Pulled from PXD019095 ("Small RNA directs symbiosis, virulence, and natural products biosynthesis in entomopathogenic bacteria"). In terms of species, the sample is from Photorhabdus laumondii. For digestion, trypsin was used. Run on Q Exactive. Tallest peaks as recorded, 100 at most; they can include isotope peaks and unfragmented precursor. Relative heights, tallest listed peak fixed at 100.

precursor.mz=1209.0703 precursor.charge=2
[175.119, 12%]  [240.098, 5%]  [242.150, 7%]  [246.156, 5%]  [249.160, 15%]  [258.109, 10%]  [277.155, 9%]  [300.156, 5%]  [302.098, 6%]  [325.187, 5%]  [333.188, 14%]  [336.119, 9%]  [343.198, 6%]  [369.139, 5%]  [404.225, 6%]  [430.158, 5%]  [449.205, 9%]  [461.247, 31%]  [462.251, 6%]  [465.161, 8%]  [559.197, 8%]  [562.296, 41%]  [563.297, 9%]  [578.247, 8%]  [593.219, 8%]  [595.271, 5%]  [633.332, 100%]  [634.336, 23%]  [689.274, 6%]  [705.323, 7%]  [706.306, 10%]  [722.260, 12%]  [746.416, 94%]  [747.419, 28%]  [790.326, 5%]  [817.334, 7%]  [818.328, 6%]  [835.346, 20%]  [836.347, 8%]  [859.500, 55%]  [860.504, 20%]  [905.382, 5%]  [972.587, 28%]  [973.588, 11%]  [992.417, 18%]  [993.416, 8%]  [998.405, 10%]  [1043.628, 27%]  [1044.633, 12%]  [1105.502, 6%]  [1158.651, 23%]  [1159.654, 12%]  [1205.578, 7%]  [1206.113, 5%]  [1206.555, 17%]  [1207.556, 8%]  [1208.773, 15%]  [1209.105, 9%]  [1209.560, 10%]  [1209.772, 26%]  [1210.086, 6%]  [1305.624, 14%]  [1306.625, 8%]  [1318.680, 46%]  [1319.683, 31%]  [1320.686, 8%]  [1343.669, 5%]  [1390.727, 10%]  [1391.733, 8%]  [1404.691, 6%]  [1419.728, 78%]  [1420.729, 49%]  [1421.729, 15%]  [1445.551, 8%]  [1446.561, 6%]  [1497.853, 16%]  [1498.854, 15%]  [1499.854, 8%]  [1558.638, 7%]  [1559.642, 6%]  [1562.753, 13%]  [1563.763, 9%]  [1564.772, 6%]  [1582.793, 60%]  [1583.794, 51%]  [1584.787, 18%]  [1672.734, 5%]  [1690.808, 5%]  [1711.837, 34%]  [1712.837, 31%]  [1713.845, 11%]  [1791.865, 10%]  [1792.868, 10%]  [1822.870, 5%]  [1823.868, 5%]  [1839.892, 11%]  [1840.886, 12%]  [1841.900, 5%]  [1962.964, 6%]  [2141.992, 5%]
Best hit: LYGDEQEYTC(+57.02)DALIIATGASAR (0.99)
Precursor error: +1.8 ppm
Backbone bonds with an ion: 19 of 21
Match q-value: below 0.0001
Source protein: Thioredoxin reductase (trxB, A0A6L9JKW9)
Fragment annotation: 633.332: y7 | 746.416: y8 | 1419.728: y14 | 1582.793: y15 | 859.500: y9 | 1583.794: y15 M+1 | 1420.729: y14 M+1 | 1318.680: y13 | 562.296: y6 | 1711.837: y16 | 1712.837: y16 M+1 | 461.247: y5 | 1319.683: y13 M+1 | 747.419: y8 M+1 | 972.587: y10 | 1043.628: y11 | 1158.651: y12 | 634.336: y7 M+1 | 860.504: y9 M+1 | 835.346: b7 | 1584.787: y15 M+2 | 249.160: a2 | 1421.729: y14 M+2 | 333.188: y3 | 1840.886: y17 M+1 | 175.119: y1 | 1159.654: y12 M+1 | 1044.633: y11 M+1 | 973.588: y10 M+1 | 1839.892: y17 | 1713.845: y16 M+2 | 706.306: b6 | 258.109: EQ internal | 998.405: b8 | 277.155: b2 | 336.119: YGD internal | 449.205: b4 | 563.297: y6 M+1 | 578.247: b5 | 1320.686: y13 M+2 | 836.347: b7 M+1 | 1445.551: b12 | 465.161: YGDE internal | 817.334: b7-H2O | 1558.638: b13 | 818.328: b7-H2O M+1 | 1446.561: b12 M+1 | 404.225: y4 | 1559.642: b13 M+1 | 343.198: IATG internal | 302.098: GDE internal | 689.274: b6-NH3 | 462.251: y5 M+1 | 240.098: EQ-H2O internal | 1823.868: y17-NH3 M+1 | 1822.870: y17-NH3 | 430.158: GDEQ internal | 246.156: y2 | 1841.900: y17 M+2 | 300.156: DAL internal